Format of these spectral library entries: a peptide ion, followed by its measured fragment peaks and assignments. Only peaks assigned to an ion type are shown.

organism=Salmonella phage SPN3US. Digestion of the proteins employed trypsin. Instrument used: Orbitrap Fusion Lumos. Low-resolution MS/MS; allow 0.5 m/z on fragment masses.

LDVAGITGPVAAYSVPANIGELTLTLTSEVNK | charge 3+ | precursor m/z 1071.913
1. {129.16, 23} (y1-H2O)
2. {136.08, 63} (Y immonium)
3. {147.12, 26} (y1)
4. {229.13, 27} (b2)
5. {243.10, 29} (y2-H2O)
6. {261.21, 46} (y2)
7. {300.15, 36} (a3)
8. {328.24, 34} (b3)
9. {343.16, 34} (y3-NH3)
10. {360.22, 36} (y3)
11. {399.26, 25} (b4)
12. {428.30, 24} (a5)
13. {456.18, 42} (b5)
14. {471.31, 28} (y4-H2O)
15. {489.33, 24} (y4)
16. {569.32, 69} (b6)
17. {576.35, 61} (y5)
18. {642.36, 23} (a7)
19. {660.34, 30} (y6-NH3)
20. {670.23, 23} (b7)
21. {677.31, 43} (y6)
22. {727.47, 32} (b8)
23. {790.53, 39} (y7)
24. {891.35, 100} (y8)
25. {892.46, 36} (y8 isotope)
26. {1004.48, 29} (y9)
27. {1065.53, 25} (b12)
28. {1105.45, 46} (y10 or b23++)
29. {1404.59, 26} (y13)
30. {1405.52, 25} (y13 isotope)
Assignment confidence: confident

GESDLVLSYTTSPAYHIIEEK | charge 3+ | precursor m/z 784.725
1. {136.07, 62} (Y immonium)
2. {147.13, 20} (y1)
3. {159.08, 62} (a2)
4. {169.08, 22} (b2-H2O)
5. {187.07, 91} (b2)
6. {258.10, 25} (y2-H2O)
7. {274.11, 18} (b3)
8. {276.14, 33} (y2)
9. {316.18, 55} (y5++)
10. {389.09, 35} (b4)
11. {405.22, 23} (y3)
12. {484.21, 24} (b5-H2O)
13. {502.19, 47} (b5)
14. {503.15, 17} (b5 isotope)
15. {518.18, 34} (y4)
16. {550.44, 58} (y9++)
17. {593.63, 18} (y10++)
18. {601.20, 23} (b6)
19. {631.30, 29} (y5)
20. {694.63, 16} (y12++)
21. {768.38, 37} (y6)
22. {769.38, 17} (y6 isotope)
23. {820.24, 42} (y14++)
24. {876.68, 47} (y15++)
25. {931.42, 16} (y7)
26. {1099.44, 100} (y9)
27. {1100.42, 66} (y9 isotope)
28. {1186.53, 33} (y10)
29. {1187.50, 26} (y10 isotope)
30. {1287.56, 22} (y11)
31. {1288.56, 20} (y11 isotope)
Assignment confidence: confident

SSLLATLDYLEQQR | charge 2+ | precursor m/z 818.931
1. {136.09, 22} (Y immonium)
2. {175.17, 41} (y1)
3. {260.19, 13} (a3)
4. {270.11, 100} (b3-H2O)
5. {286.13, 14} (y2-NH3)
6. {288.10, 62} (b3)
7. {303.14, 21} (y2)
8. {373.19, 20} (a4)
9. {383.23, 18} (b4-H2O)
10. {401.24, 45} (b4)
11. {431.18, 29} (y3)
12. {454.16, 16} (b5-H2O)
13. {472.20, 17} (b5)
14. {555.25, 19} (b6-H2O)
15. {560.17, 44} (y4)
16. {668.32, 14} (b7-H2O)
17. {673.24, 29} (y5)
18. {836.35, 65} (y6)
19. {951.33, 81} (y7)
20. {952.37, 14} (y7 isotope)
21. {1064.41, 51} (y8)
22. {1165.39, 78} (y9)
23. {1236.47, 50} (y10)
Assignment confidence: confident

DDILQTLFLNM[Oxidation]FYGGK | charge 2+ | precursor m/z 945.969
1. {120.16, 19} (F immonium)
2. {129.12, 19} (y1-H2O)
3. {136.13, 16} (Y immonium)
4. {147.16, 12} (y1)
5. {204.21, 9} (y2)
6. {231.17, 21} (b2)
7. {261.19, 42} (y3)
8. {316.20, 22} (a3)
9. {344.13, 100} (b3)
10. {424.20, 28} (y4)
11. {429.24, 11} (a4)
12. {457.19, 29} (b4)
13. {458.19, 10} (b4 isotope)
14. {571.24, 27} (y5)
15. {585.26, 11} (b5)
16. {668.28, 18} (b6-H2O)
17. {686.30, 14} (b6)
18. {718.28, 15} (y6)
19. {781.36, 9} (b7-H2O)
20. {832.31, 34} (y7)
21. {1092.40, 44} (y9)
22. {1205.47, 18} (y10)
23. {1306.53, 13} (y11)
Assignment confidence: confident